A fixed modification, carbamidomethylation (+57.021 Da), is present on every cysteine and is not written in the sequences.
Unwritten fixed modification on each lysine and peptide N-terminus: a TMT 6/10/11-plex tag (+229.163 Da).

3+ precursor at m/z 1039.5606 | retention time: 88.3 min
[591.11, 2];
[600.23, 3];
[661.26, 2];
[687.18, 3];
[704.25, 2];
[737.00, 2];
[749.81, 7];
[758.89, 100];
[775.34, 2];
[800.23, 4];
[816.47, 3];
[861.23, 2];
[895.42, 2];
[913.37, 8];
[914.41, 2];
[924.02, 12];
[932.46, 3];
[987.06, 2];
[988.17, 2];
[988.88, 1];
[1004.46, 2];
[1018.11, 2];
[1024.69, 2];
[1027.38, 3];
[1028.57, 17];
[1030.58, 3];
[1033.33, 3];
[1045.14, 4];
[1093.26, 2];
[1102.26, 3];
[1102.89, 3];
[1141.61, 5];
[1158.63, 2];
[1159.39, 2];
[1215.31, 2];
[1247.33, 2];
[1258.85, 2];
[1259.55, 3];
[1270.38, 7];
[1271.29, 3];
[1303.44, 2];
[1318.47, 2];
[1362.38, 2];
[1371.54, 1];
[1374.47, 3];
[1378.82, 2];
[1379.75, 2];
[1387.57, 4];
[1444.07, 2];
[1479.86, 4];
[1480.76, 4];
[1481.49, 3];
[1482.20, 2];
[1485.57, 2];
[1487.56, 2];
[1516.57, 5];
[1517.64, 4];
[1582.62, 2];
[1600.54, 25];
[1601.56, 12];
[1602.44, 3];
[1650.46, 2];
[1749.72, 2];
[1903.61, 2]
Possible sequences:
#1 IQESLIDLEGSADPTATLTAAEERK | confident, 99%
Calculated mass: 3115.6654 Da
Precursor mass error: -1.8 ppm
Intensity explained: 74%
Cleavages seen: 12 of 24
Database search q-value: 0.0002
Protein: Syndetin (Vps50, Q8CI71)
Protein positions: 679-703
Protein's organism: Mus musculus
Observed mass: 3115.660 Da
Order not fixed by the main ion series: Q2-E3, G10-A12, P14-T19, A21-K25
Ions assigned: 600.23: b_3 | 687.18: b_4 | 749.81: y_12-H2O++ | 758.89: y_12++ | 800.23: b_5 | 816.47: y_13++ | 861.23: y_5 | 913.37: b_6 | 914.41: b_6 isotope | 924.02: y_16++ | 932.46: y_6 | 1028.57: b_7 | 1045.14: y_18++ | 1102.26: y_19++ | 1141.61: b_8 | 1258.85: y_22++ | 1270.38: b_9 | 1271.29: b_9 isotope | 1387.57: y_24++ | 1485.57: b_12 | 1516.57: y_12 | 1517.64: y_12 isotope | 1600.54: b_13 | 1601.56: b_13 isotope

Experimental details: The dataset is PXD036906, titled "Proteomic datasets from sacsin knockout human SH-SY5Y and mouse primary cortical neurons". This sample is of Mus musculus origin. The protease here was trypsin. Which fragmentation method? CID. Low-resolution MS/MS; allow 0.5 m/z on fragment masses.